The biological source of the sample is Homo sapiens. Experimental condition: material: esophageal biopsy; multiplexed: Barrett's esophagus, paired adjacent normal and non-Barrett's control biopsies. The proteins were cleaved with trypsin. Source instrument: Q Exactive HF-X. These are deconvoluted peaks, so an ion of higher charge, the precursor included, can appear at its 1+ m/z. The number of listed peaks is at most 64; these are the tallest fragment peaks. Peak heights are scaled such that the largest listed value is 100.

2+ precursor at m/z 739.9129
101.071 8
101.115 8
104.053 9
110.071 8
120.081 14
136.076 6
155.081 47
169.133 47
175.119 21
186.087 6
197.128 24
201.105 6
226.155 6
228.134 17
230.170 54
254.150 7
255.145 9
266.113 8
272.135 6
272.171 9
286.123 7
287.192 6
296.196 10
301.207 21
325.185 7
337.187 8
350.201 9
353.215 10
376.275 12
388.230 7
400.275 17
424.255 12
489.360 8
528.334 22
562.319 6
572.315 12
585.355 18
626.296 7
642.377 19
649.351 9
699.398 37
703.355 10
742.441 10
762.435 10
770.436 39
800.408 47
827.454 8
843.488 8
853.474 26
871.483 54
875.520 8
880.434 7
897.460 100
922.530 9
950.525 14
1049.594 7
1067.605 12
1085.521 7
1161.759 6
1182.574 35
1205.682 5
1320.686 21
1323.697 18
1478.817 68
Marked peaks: 175.12 [y1 +R]; 388.23 [y3 +VN]; 287.19 [b1 +(tmt)-G]; 562.32 [b3 +FQ]; 649.35 [b4 +S]; 762.44 [b5 +L]; 875.52 [b6 +L]; 272.14 [y2-17]; 1478.82 [precursor]; 101.07 [imm(Q)]; 120.08 [imm(F)]; 230.17 [whole tag]
Candidates: {"(tmt)-GFQSLLSEVNR": "90%"}
Mods: a TMT 6/10/11-plex tag on the N-terminus; Chemical formula: C62[13C]4H108N17[15N]O20; Monoisotopic mass: 1477.8092 Da; Explained intensity: 19%; Cleavages seen: 7 of 10; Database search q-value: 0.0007; Source protein: Serpin B8 (SERPINB8, P50452); Protein's organism: Homo sapiens; Precursor neutral mass: 1477.811 Da; Residues the ladder does not order: F2-Q3, S7-E8, V9-N10